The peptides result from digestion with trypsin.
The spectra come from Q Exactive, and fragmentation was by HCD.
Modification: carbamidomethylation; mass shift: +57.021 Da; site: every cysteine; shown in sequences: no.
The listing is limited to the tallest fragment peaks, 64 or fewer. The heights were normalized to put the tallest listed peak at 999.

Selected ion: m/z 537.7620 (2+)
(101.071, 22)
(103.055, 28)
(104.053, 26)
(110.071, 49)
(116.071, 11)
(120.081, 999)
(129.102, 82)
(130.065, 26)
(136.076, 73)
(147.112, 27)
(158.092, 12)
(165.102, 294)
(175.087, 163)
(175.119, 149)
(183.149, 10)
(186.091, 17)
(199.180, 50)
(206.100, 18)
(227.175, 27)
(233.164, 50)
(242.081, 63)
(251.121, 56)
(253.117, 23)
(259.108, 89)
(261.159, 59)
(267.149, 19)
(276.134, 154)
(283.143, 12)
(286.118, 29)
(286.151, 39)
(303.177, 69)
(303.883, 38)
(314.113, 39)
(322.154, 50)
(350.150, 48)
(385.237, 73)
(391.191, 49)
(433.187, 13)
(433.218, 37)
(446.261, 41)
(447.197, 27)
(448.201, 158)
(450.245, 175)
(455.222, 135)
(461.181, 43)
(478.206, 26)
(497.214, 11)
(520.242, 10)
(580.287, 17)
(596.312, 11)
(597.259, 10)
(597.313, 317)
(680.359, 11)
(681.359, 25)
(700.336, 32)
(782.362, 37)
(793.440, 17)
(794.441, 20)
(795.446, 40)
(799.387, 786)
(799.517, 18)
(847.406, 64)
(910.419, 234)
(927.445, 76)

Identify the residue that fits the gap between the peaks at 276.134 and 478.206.
The observed gap, 202.072, agrees with the residue mass of tryptophan (W) with oxidation, 202.074.

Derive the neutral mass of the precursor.
Using (m/z − 1.00728) × 2, the mass is 1073.509 Da.

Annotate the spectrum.
175.119 [y1 +R], 303.177 [y2 +Q], 450.245 [y3 +F], 597.313 [y4 +F], 799.387 [y5 +W(ox)], 927.445 [y6 +Q], 276.134 [b2 +FQ], 478.206 [b3 +W(ox)], 158.092 [y1-NH3], 286.151 [y2-NH3], 433.218 [y3-NH3], 580.287 [y4-NH3], 782.362 [y5-NH3], 910.419 [y6-NH3], 259.108 [b2-NH3], 461.181 [b3-NH3], 322.154 [W(ox)F-CO internal], 350.150 [W(ox)F internal], 497.214 [W(ox)FF internal], 101.071 [imm. Q], 120.081 [imm. F]

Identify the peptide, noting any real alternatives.
FQW(ox)FFQR
Confidence: fairly confident, 90%